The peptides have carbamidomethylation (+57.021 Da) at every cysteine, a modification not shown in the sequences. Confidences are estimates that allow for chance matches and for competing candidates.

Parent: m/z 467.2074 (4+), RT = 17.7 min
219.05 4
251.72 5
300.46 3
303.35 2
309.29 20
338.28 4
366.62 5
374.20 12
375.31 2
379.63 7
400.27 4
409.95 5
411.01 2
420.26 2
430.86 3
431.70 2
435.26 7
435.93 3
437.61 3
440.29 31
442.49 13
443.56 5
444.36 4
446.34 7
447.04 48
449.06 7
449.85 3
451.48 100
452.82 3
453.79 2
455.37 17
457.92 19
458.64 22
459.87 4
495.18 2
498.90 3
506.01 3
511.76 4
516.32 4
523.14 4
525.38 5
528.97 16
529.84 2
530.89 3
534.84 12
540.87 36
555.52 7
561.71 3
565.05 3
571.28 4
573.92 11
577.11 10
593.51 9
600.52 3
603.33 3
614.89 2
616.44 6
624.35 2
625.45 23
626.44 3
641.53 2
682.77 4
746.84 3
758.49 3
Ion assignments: -
Rank 1: unidentified

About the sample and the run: The biological material was derived from Trypanosoma brucei. Conditions of this sample: material: cell lysate; treatment: affinity pull-down with TbUMSBP2 bait; extract: high-salt eluate, SDS-PAGE gel band, tryptic digest. Proteins were digested with trypsin. Instrument and fragmentation method: LTQ Orbitrap, CID. The fragment scans are low resolution (about ±0.5 m/z).